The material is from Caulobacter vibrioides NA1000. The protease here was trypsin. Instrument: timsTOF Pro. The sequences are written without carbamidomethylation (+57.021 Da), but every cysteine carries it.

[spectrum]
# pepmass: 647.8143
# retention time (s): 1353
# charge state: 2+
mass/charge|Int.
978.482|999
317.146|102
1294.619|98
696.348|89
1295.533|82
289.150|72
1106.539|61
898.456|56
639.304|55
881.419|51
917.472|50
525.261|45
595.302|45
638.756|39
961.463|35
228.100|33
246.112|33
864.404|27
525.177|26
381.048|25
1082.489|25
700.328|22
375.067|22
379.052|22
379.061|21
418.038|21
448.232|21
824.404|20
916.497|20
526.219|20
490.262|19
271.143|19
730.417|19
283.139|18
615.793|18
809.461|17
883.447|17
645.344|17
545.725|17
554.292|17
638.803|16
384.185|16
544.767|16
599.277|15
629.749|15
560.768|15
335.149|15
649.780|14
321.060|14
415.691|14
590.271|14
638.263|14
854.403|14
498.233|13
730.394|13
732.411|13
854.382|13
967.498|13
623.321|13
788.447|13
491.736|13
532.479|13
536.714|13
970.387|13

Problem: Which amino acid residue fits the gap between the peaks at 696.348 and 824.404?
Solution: The spacing comes out at 128.056. That corresponds to glutamine (Q), residue mass 128.059.

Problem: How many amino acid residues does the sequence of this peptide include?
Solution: 12 residues.

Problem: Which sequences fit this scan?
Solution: STGAPGQTFICR (prob. 0.90); alternatively STGAPGQTFLCR (prob. 0.10)

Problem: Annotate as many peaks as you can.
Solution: 228.100 b3-H2O; 283.139 internal PGQ; 289.150 a4; 317.146 b4; 335.149 y2; 384.185 internal PGQT; 448.232 y3; 490.262 internal QTFI; 525.261 y9²⁺; 544.767 y10-H2O²⁺; 595.302 y4; 599.277 b7; 638.803 p-H2O²⁺; 639.304 p-NH3²⁺; 696.348 y5; 700.328 b8; 824.404 y6; 864.404 y7-NH3; 881.419 y7; 961.463 y8-NH3; 978.482 y8; 1106.539 y10; 1294.619 p

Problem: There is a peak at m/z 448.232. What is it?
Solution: The identity of the m/z 448.232 peak is y3: the last 3 residues (ICR), charge 1+.

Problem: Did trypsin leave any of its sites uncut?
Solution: There are none.

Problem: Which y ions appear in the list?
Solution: y2, y3, y4, y5, y6, y7, y8, y9 and y10.